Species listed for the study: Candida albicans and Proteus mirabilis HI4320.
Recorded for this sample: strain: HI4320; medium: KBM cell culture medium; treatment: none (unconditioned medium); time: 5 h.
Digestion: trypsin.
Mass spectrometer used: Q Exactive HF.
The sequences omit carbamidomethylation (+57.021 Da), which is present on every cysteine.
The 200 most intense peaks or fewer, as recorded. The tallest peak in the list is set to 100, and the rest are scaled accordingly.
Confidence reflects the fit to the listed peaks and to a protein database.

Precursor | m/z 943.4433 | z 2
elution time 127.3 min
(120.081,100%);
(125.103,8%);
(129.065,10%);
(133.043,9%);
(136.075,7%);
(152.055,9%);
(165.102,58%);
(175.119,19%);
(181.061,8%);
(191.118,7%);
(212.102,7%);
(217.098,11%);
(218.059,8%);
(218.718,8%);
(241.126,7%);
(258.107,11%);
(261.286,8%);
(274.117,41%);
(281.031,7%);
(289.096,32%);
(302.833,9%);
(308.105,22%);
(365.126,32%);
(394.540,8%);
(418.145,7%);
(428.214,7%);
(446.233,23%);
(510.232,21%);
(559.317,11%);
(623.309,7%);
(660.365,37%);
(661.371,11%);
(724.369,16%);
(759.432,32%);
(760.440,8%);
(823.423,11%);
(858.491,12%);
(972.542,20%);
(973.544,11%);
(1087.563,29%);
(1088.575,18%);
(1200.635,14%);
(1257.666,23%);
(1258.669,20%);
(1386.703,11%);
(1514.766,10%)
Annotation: 175.119 y1 +R, 510.232 y4 +STM[+15.9949], 623.309 y5 +L, 724.369 y6 +T, 823.423 y7 +V, 308.105 b2 +FC, 365.126 b3 +G, 446.233 y4-64, 559.317 y5-64, 660.365 y6-64, 759.432 y7-64, 972.542 y9-64, 1087.563 y10-64, 1514.766 y15-64, 258.107 internal GAE, 289.096 internal CGA, 428.214 internal DNVV, 120.081 imm F, 133.043 imm C(cam), 661.371 y6-64 13C, 760.440 y7-64 13C, 973.544 y9-64 13C, 1088.575 y10-64 13C
Leading candidate: FCGAEGLDNVVTLSTM[+15.9949]R
Posterior probability: 90%
PTMs: oxidation on M16 | Chemical formula: C78H128N22O28S2 | Calculated monoisotopic mass: 1884.8710 Da | Precursor mass error: +0.6 ppm | Matched intensity: 62% | Protein match: Thiol peroxidase (tpx, B4EWJ8) | Location: 94-110 | Organism: Proteus mirabilis | Observed mass: 1884.872 Da